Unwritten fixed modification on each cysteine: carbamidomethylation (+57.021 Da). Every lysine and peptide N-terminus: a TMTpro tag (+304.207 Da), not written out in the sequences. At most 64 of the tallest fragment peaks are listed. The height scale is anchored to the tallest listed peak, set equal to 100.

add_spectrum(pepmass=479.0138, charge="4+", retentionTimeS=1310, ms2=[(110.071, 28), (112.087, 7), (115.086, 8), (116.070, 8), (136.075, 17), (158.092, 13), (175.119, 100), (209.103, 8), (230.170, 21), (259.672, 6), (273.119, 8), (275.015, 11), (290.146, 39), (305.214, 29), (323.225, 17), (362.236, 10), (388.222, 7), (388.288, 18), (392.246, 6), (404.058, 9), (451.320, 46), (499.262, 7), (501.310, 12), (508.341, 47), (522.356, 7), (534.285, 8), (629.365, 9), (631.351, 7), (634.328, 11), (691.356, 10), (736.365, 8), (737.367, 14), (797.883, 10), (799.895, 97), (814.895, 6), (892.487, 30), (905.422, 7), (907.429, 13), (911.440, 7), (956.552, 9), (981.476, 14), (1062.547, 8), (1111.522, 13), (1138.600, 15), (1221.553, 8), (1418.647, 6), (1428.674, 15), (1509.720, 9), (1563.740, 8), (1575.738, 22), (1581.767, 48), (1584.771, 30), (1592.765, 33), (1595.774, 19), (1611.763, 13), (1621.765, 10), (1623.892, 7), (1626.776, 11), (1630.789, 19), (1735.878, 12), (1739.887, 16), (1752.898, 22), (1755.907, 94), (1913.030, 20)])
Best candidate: GRQEASEKEDR
Confidence: high
Modifications: only the fixed ones | Chemical formula: C66[13C]14H135N21[15N]4O28 | Monoisotopic mass: 1912.0259 Da | Matched intensity: 26% | Cleavages seen: 8 of 10 | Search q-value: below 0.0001 | From protein: Leucine-rich repeat-containing protein 47 (Lrrc47, Q505F5) | Protein positions: 271-281 | Protein's organism: Mus musculus | Stretches of unproven order: S6-E7, K8-E9
Annotated peaks: 112.09 R-NH3 immonium; 158.09 y1-NH3; 175.12 y1; 259.67 b2 2+; 273.12 y2-NH3; 290.15 y2; 305.21 tag ion; 362.24 b1; 388.22 b4 2+; 501.31 b2-NH3; 534.29 y6 2+; 629.37 b3-NH3; 634.33 y8 2+; 1062.55 b7; 1138.60 y7; 1623.89 b9; 1913.03 prec

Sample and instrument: The sample comes from Mus musculus. Conditions of this sample: material: chondrocytes; extract: total protein (unenriched); fraction: 05. The enzyme used for digestion was trypsin. The mass spectrometer used for acquisition was Orbitrap Fusion Lumos.